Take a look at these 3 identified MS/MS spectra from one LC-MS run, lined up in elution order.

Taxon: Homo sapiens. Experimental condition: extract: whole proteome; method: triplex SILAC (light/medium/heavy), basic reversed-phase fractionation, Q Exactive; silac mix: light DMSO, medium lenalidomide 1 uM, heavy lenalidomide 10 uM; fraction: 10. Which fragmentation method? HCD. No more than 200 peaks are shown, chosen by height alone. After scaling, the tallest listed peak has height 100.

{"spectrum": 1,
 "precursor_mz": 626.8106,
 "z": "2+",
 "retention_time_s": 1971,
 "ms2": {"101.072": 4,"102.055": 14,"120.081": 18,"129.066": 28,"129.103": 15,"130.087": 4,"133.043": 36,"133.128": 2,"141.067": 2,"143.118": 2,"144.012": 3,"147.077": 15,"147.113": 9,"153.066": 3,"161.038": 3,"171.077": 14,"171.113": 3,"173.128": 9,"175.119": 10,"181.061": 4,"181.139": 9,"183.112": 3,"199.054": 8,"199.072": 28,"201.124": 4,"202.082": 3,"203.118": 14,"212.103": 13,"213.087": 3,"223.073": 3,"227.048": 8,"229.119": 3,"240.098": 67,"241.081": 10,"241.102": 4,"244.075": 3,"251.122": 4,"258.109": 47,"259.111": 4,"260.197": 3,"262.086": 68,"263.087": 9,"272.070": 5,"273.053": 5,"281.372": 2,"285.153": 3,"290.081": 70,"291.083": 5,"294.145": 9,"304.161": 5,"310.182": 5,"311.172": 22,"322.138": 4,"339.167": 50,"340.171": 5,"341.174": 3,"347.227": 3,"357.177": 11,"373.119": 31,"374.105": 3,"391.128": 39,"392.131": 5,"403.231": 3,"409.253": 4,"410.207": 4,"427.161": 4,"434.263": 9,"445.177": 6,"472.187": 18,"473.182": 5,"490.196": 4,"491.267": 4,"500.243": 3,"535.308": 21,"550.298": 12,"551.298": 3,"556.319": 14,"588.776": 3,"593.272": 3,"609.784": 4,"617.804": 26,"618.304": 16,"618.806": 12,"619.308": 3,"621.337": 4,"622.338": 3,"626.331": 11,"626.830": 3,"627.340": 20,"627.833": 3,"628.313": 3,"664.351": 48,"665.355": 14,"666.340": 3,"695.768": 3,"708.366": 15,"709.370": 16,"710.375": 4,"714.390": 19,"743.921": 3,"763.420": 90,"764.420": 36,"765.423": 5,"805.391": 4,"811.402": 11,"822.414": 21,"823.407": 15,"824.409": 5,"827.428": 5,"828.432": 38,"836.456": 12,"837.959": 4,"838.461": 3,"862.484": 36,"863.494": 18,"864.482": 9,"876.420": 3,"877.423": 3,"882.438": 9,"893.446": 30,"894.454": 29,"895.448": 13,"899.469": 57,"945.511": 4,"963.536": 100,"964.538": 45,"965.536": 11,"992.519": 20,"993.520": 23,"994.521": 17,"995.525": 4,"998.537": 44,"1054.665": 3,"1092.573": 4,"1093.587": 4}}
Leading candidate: C[Carbamidomethyl]ETVVETSSLK - 99%
Formula: C51H89N13O21S; From protein: 116 kDa U5 small nuclear ribonucleoprotein component (EFTUD2, Q15029); Residues: 663-673; Measured neutral mass: 1251.607 Da
Peak labels:
102.055	imm. E
129.103	y1-H2O
130.087	y1-NH3
133.043	a1
147.113	y1
173.128	TV-CO internal
183.112	TV-H2O internal
201.124	TV internal
229.119	VE internal
260.197	y2
262.086	a2
263.087	a2 13C
272.070	b2-H2O
290.081	b2
291.083	b2 13C
347.227	y3
373.119	b3-H2O
391.128	b3
392.131	b3 13C
434.263	y4
472.187	b4-H2O
490.196	b4
535.308	y5
617.804	precursor-H2O²⁺
618.304	precursor-H2O²⁺ 13C
618.806	precursor-H2O²⁺ 13C2
619.308	precursor-H2O²⁺ 13C3
664.351	y6
665.355	y6 13C
763.420	y7
764.420	y7 13C
765.423	y7 13C2
862.484	y8
863.494	y8 13C
963.536	y9
964.538	y9 13C
965.536	y9 13C2
1092.573	y10

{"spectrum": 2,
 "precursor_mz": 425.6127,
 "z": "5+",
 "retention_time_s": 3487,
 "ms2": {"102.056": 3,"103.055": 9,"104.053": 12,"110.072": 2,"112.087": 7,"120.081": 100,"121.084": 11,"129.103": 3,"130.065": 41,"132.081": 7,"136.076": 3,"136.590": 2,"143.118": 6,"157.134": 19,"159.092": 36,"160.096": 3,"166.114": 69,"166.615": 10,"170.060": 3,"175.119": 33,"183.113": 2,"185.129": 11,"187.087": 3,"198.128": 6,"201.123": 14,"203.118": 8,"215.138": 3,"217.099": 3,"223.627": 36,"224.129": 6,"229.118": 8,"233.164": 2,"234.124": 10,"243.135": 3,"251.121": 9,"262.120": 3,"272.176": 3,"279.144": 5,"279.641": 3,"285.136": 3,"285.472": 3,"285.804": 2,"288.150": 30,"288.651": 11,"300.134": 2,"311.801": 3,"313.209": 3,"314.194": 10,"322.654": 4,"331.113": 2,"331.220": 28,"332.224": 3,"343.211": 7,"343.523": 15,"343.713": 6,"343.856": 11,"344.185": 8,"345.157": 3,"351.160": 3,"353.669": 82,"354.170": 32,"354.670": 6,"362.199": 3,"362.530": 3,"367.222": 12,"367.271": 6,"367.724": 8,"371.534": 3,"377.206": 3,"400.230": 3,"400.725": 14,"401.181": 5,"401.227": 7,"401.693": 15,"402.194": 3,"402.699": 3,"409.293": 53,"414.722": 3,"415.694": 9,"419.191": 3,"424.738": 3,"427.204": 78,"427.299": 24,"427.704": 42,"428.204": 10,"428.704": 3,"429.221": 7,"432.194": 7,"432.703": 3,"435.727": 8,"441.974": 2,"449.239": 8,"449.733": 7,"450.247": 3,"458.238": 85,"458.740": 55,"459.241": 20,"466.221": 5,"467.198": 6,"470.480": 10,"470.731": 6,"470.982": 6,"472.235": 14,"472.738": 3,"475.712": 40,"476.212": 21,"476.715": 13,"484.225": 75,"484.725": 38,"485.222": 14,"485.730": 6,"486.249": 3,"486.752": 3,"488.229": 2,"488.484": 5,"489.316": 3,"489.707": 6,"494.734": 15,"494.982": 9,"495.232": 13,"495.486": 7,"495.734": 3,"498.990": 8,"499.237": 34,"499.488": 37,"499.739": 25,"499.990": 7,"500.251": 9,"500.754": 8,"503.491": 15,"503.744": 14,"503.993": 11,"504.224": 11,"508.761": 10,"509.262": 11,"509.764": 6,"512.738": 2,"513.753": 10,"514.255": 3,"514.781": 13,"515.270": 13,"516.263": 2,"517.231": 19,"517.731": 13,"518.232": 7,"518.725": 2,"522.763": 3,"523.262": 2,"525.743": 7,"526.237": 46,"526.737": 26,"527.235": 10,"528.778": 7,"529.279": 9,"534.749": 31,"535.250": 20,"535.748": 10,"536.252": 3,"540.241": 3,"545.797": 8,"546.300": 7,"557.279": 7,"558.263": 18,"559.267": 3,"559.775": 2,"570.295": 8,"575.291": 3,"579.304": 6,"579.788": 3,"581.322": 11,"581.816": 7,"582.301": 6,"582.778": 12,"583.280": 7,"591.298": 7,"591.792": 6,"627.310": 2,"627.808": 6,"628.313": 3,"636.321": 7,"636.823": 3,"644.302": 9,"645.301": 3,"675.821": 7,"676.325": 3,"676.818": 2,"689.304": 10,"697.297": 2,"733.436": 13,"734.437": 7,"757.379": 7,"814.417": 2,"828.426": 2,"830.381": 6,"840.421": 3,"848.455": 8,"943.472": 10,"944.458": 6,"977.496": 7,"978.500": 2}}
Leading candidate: IDDRKEWLTNFMEDRR - 99%
Formula: C91H142N28O29S; Measured neutral mass: 2123.027 Da
Peak labels:
102.056	imm. E
104.053	imm. M
112.087	imm. R-NH3
120.081	imm. F
121.084	imm. F 13C
159.092	imm. W
160.096	imm. W 13C
166.114	y2²⁺
166.615	y2²⁺ 13C
175.119	y1
201.123	a2
215.138	LT internal
223.627	y3²⁺
224.129	y3²⁺ 13C
229.118	b2
234.124	NF-CO internal
262.120	NF internal
279.144	y4-H2O²⁺
285.136	y6³⁺
285.472	y6³⁺ 13C
285.804	y6³⁺ 13C2
288.150	y4²⁺
288.651	y4²⁺ 13C
313.209	y2-H2O
314.194	y2-NH3
331.220	y2
332.224	y2 13C
345.157	y5-NH3²⁺
353.669	y5²⁺
354.170	y5²⁺ 13C
354.670	y5²⁺ 13C2
400.230	DRK internal
401.181	EDR internal
429.221	y3-NH3
472.235	b7²⁺
472.738	b7²⁺ 13C
475.712	y7-NH3²⁺
476.212	y7-NH3²⁺ 13C
476.715	y7-NH3²⁺ 13C2
484.225	y7²⁺
484.725	y7²⁺ 13C
500.251	b4
525.743	y8-H2O²⁺
526.237	y8-NH3²⁺
526.737	y8-NH3²⁺ 13C
527.235	y8-NH3²⁺ 13C2
528.778	b8²⁺
529.279	b8²⁺ 13C
534.749	y8²⁺
535.250	y8²⁺ 13C
535.748	y8²⁺ 13C2
536.252	y8²⁺ 13C3
557.279	y4-H2O
558.263	y4-NH3
559.267	y4-NH3 13C
570.295	b9-H2O²⁺
575.291	y4
579.304	b9²⁺
582.778	y9-NH3²⁺
583.280	y9-NH3²⁺ 13C
627.808	b10-NH3²⁺
628.313	b10-NH3²⁺ 13C
636.321	b10²⁺
636.823	b10²⁺ 13C
675.821	y10-NH3²⁺
676.325	y10-NH3²⁺ 13C
689.304	y5-NH3
757.379	b6
943.472	b7

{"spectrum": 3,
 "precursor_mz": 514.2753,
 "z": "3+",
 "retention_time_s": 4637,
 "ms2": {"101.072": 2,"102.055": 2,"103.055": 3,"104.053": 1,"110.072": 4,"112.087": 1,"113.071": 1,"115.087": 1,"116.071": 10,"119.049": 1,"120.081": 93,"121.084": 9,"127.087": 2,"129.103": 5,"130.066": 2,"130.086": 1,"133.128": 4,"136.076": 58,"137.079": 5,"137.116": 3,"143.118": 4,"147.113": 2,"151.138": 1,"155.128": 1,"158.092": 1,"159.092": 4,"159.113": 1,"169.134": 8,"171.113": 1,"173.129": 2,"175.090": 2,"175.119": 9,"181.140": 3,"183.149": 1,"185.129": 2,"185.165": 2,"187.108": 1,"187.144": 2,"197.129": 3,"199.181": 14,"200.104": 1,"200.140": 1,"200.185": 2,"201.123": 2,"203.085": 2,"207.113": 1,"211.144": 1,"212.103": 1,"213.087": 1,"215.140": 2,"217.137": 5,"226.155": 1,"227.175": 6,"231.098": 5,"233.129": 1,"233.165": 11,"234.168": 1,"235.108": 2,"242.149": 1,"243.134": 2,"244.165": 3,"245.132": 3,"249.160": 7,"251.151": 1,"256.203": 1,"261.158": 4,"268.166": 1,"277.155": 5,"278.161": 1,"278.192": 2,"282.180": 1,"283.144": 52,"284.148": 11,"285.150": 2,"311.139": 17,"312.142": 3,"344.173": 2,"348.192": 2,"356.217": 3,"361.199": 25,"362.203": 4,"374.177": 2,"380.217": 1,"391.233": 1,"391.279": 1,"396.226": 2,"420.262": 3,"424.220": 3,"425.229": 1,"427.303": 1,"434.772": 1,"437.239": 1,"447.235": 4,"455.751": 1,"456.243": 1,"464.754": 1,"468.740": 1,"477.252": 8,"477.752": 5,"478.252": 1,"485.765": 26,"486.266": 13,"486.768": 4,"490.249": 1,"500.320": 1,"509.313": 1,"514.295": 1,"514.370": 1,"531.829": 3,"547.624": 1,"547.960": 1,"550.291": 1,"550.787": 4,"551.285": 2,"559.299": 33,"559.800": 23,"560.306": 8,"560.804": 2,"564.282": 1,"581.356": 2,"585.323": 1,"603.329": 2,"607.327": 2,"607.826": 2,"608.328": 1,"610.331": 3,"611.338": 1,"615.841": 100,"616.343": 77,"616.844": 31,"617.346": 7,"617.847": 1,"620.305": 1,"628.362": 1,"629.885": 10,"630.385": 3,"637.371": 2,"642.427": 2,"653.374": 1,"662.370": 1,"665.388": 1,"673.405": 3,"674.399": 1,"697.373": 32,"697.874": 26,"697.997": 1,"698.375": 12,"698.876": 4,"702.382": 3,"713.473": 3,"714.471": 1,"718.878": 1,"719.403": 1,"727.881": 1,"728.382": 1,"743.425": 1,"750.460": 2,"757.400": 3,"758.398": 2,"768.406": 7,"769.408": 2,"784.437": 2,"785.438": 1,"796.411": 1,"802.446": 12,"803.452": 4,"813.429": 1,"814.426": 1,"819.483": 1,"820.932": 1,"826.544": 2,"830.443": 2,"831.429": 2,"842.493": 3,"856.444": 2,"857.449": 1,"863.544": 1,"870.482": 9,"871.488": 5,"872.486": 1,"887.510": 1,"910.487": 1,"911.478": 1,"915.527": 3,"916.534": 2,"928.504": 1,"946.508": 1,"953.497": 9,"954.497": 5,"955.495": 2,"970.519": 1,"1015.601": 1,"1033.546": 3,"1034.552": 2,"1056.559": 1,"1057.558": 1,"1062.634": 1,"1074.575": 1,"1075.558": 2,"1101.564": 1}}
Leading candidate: FYLFPNRLEWR - 99%
Formula: C76H105N19O16; Measured neutral mass: 1539.804 Da
Peak labels:
102.055	imm. E
112.087	imm. R-NH3
120.081	imm. F
121.084	imm. F 13C
136.076	imm. Y
137.079	imm. Y 13C
158.092	y1-NH3
159.092	imm. W
175.119	y1
212.103	PN internal
215.140	LE-CO internal
233.165	LF-CO internal
234.168	LF-CO internal 13C
243.134	LE internal
249.160	YL-CO internal
261.158	LF internal
277.155	YL internal
278.161	YL internal 13C
283.144	a2
284.148	a2 13C
285.150	a2 13C2
311.139	b2
312.142	b2 13C
344.173	y2-NH3
361.199	y2
362.203	y2 13C
380.217	y5²⁺
396.226	a3
424.220	b3
437.239	y6²⁺
477.252	y7-NH3²⁺
477.752	y7-NH3²⁺ 13C
478.252	y7-NH3²⁺ 13C2
485.765	y7²⁺
486.266	y7²⁺ 13C
486.768	y7²⁺ 13C2
550.291	y8-H2O²⁺
550.787	y8-NH3²⁺
551.285	y8-NH3²⁺ 13C
559.299	y8²⁺
559.800	y8²⁺ 13C
560.306	y8²⁺ 13C2
560.804	y8²⁺ 13C3
603.329	y4
607.327	y9-NH3²⁺
607.826	y9-NH3²⁺ 13C
608.328	y9-NH3²⁺ 13C2
610.331	PNRLE internal
611.338	PNRLE internal 13C
615.841	y9²⁺
616.343	y9²⁺ 13C
616.844	y9²⁺ 13C2
617.346	y9²⁺ 13C3
697.373	y10²⁺
697.874	y10²⁺ 13C
698.375	y10²⁺ 13C2
698.876	y10²⁺ 13C3
796.411	PNRLEW internal
856.444	y6-NH3
857.449	y6-NH3 13C
953.497	y7-NH3
954.497	y7-NH3 13C
955.495	y7-NH3 13C2
970.519	y7